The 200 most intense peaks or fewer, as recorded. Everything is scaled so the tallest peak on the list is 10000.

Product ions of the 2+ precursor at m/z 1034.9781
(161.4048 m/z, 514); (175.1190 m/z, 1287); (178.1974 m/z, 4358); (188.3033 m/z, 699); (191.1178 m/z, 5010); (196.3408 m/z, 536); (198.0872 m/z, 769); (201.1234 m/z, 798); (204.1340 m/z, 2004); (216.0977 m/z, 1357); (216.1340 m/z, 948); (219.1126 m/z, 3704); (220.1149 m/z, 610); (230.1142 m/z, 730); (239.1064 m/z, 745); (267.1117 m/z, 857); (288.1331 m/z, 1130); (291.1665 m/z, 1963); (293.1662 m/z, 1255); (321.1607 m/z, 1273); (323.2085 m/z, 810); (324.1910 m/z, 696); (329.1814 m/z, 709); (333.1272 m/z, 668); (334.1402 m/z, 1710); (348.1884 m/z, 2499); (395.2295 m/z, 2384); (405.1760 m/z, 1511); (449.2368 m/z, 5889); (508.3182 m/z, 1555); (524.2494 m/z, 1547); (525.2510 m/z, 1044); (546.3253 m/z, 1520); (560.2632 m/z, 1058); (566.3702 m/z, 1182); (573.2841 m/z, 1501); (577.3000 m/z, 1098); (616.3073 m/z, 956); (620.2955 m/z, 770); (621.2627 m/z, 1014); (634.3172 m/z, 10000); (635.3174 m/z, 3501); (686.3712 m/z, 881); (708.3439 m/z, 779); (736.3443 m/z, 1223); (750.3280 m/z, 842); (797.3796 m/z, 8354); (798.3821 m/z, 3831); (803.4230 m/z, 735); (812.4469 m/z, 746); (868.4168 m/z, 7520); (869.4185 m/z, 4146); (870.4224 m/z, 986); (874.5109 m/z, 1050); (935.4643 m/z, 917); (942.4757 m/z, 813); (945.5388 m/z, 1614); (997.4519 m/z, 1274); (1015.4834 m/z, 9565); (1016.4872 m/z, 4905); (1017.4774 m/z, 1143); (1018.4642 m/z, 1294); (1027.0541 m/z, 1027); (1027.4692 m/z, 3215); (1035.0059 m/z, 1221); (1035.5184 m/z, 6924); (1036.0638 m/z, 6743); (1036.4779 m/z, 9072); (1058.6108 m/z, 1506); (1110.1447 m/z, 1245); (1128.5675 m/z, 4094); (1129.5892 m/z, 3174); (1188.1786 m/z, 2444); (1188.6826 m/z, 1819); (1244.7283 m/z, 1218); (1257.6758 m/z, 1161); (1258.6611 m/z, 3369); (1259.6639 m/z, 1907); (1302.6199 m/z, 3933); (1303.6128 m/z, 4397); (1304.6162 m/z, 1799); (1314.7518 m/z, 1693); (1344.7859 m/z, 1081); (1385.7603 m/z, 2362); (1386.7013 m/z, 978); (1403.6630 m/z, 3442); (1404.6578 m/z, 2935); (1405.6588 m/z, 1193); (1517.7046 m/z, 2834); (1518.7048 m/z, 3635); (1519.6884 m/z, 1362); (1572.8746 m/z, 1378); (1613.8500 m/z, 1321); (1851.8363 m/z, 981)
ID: AFEGFNTC(pam)LFAYGQTGSGK (prob. 0.90)
Mods: propionamide on C8; Elemental formula: C93H133N23O29S; Mass error: +2.7 ppm; Backbone bonds with an ion: 15 of 18; Protein match: Kinesin-like protein KIF14 (KIF14, Q15058); Protein positions: 435-453; Taxon: Homo sapiens; Measured neutral mass: 2067.942 Da; Order taken from the database: A1-F2, E3-G4, G18-K19
Peak labels:
- 634.3172: y7
- 1015.4834: y10
- 797.3796: y8
- 868.4168: y9
- 449.2368: y5
- 191.1178: a2
- 1016.4872: y10 13C
- 1303.6128: y12 13C
- 869.4185: y9 13C
- 1128.5675: y11
- 1302.6199: y12
- 798.3821: y8 13C
- 219.1126: b2
- 1518.7048: y14 13C
- 635.3174: y7 13C
- 1403.6630: y13
- 1404.6578: y13 13C
- 1517.7046: y14
- 348.1884: y4
- 204.1340: y2
- 291.1665: y3
- 1304.6162: y12 13C2
- 334.1402: internal FEG
- 405.1760: b4
- 216.0977: internal NT
- 1405.6588: y13 13C2
- 577.3000: y6
- 560.2632: y6-NH3
- 870.4224: y9 13C2
- 616.3073: y7-H2O
- 198.0872: internal NT-H2O
- 230.1142: internal QT
- 220.1149: b2 13C

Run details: Origin (species): Homo sapiens. Digested with trypsin. Acquired on Orbitrap Fusion Lumos with HCD.